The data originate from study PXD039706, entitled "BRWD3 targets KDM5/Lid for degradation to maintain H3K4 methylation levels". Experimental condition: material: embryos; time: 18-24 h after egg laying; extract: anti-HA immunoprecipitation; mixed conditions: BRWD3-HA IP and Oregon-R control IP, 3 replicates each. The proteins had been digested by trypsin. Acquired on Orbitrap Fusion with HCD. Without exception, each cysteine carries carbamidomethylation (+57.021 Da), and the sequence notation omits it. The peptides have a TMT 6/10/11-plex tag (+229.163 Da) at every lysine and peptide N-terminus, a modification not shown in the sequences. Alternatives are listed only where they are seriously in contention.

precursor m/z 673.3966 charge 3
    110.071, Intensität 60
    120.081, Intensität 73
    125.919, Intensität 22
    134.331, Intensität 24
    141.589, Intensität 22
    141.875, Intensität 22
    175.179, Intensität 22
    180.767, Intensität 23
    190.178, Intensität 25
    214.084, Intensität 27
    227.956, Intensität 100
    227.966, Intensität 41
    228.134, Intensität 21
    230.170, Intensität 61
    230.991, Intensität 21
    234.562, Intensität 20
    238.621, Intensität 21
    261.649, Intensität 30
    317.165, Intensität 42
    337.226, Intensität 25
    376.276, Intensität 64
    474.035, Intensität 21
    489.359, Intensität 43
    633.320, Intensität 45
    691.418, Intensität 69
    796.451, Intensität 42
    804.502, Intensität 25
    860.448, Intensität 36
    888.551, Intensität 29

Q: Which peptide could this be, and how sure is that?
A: M[Oxidation]QQLNIQLLSDLK
Confidence: confident

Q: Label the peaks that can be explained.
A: 230.170 = intact tag | 376.276 = y(1) | 489.359 = y(2) | 633.320 = b(3) | 691.418 = y(4) | 796.451 = b(5)-CH4SO | 804.502 = y(5) | 860.448 = b(5)

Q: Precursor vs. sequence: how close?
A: Referenced to the computed m/z of 673.3955, the error is +1.6 ppm.

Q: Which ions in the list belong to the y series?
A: y1, y2, y4 and y5.

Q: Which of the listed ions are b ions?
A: b3 and b5.

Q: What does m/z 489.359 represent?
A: m/z 489.359, ion y(2), the last 2 residues (LK), charge 1+.